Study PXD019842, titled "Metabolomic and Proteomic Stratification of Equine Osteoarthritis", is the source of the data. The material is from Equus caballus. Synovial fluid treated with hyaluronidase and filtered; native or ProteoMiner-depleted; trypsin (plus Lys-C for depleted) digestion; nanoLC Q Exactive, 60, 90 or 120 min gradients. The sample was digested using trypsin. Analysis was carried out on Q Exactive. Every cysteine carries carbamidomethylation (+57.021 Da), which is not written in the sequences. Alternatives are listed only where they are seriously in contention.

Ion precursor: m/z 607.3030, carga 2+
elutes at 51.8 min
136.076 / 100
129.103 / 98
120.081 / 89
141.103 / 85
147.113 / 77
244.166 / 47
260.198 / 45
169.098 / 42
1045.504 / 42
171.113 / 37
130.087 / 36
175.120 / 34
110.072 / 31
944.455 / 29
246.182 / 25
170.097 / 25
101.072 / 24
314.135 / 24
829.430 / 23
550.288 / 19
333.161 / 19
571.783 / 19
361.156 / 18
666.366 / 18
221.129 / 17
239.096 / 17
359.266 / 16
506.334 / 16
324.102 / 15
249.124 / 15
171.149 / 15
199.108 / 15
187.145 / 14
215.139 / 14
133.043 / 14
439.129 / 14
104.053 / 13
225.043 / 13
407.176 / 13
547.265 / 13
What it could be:
#1 APTDYCFVLK 0.99
Formula: C56H84N12O16S
Error: +5.4 ppm
Share of listed intensity explained: 70%
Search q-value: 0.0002
Source protein: Amyloid beta A4 precursor protein-binding family B member 1-interacting protein (APBB1IP, F6WE40)
Position in protein: 522-531
Species: Equus caballus
Measured neutral mass: 1212.591 Da
Peak identities: 147.113: y1, 260.198: y2, 359.266: y3, 506.334: y4, 666.366: y5, 829.430: y6, 944.455: y7, 1045.504: y8, 571.783: y9^2+, 169.098: b2, 129.103: y1-H2O, 130.087: y1-NH3, 141.103: a2, 171.113: internal PT-CO, 199.108: internal PT, 314.135: internal PTD, 324.102: internal YC, 407.176: internal CFV, 439.129: internal DYC, 120.081: immonium F, 133.043: immonium C(cam), 136.076: immonium Y